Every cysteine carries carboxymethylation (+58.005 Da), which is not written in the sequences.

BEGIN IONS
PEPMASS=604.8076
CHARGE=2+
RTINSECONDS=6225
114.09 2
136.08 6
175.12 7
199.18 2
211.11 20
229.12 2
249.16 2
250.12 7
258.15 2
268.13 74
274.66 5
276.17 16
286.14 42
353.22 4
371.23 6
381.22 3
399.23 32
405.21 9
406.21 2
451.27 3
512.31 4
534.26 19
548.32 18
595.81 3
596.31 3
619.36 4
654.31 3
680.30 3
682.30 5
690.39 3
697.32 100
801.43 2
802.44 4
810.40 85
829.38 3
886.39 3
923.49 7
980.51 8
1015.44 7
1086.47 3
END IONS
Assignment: DIGLLNFGM(ox)GR, moderate
Neutral mass: 1207.601 Da
Ion assignments:
- 175.12: y1
- 211.11: b2-H2O
- 229.12: b2
- 258.15: a3
- 268.13: b3-H2O
- 286.14: b3
- 371.23: a4
- 381.22: b4-H2O
- 399.23: b4
- 512.31: b5
- 595.81: prec-H2O²⁺
- 596.31: prec-H2O²⁺ M+1
- 697.32: y6
- 810.40: y7
- 923.49: y8
- 980.51: y9

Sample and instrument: The sample was obtained from Sus scrofa. Sample details: material: vocal fold; treatment: decellularized. Enzymatic digestion was performed using trypsin. Measured on Orbitrap Fusion.